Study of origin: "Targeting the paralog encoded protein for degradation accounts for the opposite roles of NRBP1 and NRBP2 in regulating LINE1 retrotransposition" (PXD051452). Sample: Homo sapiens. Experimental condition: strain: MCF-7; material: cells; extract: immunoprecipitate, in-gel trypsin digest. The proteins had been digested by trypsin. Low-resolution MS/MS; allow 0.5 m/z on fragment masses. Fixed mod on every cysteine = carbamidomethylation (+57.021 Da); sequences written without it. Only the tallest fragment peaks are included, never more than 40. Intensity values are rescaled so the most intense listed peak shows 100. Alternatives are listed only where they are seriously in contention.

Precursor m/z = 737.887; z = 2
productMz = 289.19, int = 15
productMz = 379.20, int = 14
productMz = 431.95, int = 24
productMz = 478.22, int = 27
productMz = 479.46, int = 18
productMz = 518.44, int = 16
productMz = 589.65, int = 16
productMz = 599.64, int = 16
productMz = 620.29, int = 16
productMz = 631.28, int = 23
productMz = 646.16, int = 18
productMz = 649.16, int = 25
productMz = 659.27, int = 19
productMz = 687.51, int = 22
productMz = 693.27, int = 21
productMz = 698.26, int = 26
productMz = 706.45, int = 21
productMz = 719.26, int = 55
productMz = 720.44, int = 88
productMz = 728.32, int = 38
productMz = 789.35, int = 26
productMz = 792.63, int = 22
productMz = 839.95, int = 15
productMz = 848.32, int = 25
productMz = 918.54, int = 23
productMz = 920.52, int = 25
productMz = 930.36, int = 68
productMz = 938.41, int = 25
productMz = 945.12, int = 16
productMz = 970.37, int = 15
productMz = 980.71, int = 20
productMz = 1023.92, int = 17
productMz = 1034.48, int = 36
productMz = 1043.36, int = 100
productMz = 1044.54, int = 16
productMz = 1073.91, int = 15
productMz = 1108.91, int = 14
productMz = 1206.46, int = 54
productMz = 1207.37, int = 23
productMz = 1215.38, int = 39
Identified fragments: 930.36 y8 | 1043.36 y9 +L | 1206.46 y10 +Y | 431.95 b3 +(+26.02)-ELY | 789.35 b6 +LED | 1215.38 b10 | 646.16 a5 | 1044.54 y9 isotope | 1207.37 y10 isotope
Putative peptide: (+26.02)-ELYLEDSPLELK (prob. 0.85)
Theoretical neutral mass: 1473.7603 Da; Share of listed intensity explained: 33%; Backbone bonds with an ion: 5 of 11; Protein match: Nuclear pore membrane glycoprotein 210 (NUP210, Q8TEM1); Precursor neutral mass: 1473.759 Da; Order not fixed by the main ion series: E1-L2, E5-D6, S7-E10, L11-K12